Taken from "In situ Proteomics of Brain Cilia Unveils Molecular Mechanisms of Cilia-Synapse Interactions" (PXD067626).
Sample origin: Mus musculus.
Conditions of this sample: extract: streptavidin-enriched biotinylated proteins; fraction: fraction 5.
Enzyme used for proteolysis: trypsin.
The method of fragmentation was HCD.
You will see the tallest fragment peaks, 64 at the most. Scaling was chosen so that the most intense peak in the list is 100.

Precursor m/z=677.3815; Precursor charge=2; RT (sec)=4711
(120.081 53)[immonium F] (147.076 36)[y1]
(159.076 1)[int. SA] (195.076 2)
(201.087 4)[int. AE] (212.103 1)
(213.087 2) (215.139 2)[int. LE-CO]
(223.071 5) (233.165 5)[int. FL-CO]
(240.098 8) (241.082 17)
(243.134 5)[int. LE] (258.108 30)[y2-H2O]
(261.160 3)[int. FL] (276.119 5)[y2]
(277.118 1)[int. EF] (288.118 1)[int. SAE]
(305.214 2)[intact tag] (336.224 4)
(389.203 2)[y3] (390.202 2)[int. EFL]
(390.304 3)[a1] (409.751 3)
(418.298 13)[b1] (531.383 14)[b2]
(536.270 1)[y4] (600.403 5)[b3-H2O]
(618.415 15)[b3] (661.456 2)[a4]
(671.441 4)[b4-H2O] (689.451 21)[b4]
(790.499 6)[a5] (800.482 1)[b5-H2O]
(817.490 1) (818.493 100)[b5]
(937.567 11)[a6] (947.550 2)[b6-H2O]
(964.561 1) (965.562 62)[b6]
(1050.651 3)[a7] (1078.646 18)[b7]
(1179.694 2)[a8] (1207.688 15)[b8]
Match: (+304.21)-LLSAEFLEQ (confident, 99%)
PTMs: a TMTpro tag on the N-terminus
Backbone bonds with an ion: 8 of 8
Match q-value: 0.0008
Taxon: Mus musculus
Order taken from the database: none